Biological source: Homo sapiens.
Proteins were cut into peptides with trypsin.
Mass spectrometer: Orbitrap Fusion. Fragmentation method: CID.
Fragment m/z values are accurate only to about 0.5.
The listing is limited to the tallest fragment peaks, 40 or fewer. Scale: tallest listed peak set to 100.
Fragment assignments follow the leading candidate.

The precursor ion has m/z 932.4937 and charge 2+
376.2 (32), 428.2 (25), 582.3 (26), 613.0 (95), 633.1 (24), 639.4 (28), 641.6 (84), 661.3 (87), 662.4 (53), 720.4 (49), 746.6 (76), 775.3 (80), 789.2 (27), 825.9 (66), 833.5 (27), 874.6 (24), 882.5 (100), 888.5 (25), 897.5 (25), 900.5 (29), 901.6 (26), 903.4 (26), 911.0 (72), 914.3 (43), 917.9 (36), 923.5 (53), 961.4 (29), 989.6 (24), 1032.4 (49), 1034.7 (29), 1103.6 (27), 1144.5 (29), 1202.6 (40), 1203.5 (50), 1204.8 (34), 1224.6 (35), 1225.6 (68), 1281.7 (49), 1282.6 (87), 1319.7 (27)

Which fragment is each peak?
m/z 376.2: y(1)
m/z 428.2: b(4)-18
m/z 633.1: y(3)
m/z 720.4: y(4)
m/z 833.5: y(5)
m/z 903.4: b(9)
m/z 923.5: parent-18(2+)
m/z 961.4: y(6)
m/z 1032.4: y(7)
m/z 1103.6: y(8)
m/z 1144.5: b(11)
m/z 1319.7: y(10)

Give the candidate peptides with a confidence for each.
SWTAVDTAAQISEQK[+229.1629]
Probability: 90%

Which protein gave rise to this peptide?
HLA class I histocompatibility antigen, alpha chain E (HLA-E, P13747), residues 153 to 167.

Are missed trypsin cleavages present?
None.